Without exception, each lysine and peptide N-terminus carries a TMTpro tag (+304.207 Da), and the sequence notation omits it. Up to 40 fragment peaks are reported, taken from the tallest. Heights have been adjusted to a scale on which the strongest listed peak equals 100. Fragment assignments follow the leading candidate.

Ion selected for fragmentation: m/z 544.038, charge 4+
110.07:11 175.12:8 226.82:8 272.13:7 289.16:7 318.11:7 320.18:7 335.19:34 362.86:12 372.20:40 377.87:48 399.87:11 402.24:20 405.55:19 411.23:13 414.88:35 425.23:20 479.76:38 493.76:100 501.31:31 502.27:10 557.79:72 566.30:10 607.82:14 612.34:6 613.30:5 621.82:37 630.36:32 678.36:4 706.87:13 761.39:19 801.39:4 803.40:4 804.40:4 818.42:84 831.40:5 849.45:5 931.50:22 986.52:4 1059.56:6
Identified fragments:
175.12 → y1+
289.16 → y2+
402.24 → y3+
501.31 → y4+
630.36 → y5+
761.39 → y6+
818.42 → y7+
931.50 → y8+
1059.56 → y9+
849.45 → b5+
425.23 → b5++
986.52 → b6+
493.76 → b6++
557.79 → b7++
372.20 → b7+++
621.82 → b8++
414.88 → b8+++
678.36 → b9++
706.87 → b10++
272.13 → y2-NH3+
612.34 → y5-H2O+
801.39 → y7-NH3+
613.30 → b8-NH3++
318.11 → GME internal
110.07 → Imm-H
Interpretation: GREMAHQQIGMEVLNR
Certainty: 0.99
Modifications: only the fixed ones; Calculated monoisotopic mass: 2172.1217 Da; Intensity explained: 72%; Backbone bonds with an ion: 11 of 15; Observed mass: 2172.123 Da; Stretches of unproven order: G1-A5

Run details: Protein cleavage by trypsin. Instrument of acquisition: Orbitrap Fusion Lumos.